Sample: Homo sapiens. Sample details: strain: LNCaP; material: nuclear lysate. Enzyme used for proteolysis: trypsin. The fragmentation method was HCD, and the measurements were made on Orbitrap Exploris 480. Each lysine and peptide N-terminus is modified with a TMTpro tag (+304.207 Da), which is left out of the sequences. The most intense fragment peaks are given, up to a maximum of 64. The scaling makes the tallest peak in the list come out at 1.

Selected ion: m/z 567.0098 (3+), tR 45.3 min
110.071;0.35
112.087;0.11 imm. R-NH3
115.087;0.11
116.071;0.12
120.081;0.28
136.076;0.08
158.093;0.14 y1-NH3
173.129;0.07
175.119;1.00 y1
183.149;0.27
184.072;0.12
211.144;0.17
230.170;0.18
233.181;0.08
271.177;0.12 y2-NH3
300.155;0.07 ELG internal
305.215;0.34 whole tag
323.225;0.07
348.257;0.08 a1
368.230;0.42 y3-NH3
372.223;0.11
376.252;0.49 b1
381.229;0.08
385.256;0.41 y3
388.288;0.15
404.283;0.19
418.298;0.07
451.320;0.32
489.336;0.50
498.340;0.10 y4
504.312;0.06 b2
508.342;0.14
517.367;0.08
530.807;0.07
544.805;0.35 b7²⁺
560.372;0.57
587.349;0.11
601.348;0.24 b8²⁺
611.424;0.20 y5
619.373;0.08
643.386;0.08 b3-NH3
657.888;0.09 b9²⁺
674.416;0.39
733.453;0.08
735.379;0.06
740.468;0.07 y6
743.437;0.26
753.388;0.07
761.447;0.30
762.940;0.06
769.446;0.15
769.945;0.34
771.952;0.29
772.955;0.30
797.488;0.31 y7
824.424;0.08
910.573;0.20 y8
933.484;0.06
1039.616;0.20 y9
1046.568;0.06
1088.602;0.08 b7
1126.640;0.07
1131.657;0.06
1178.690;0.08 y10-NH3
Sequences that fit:
* AQRELGELIPLR - near certain, 99%
Modifications: only the fixed ones
Theoretical neutral mass: 1698.0113 Da
Precursor error: -2.2 ppm
Cleavages seen: 10 of 11
Protein: Nuclear mitotic apparatus protein 1 (NUMA1, Q14980)
Species: Homo sapiens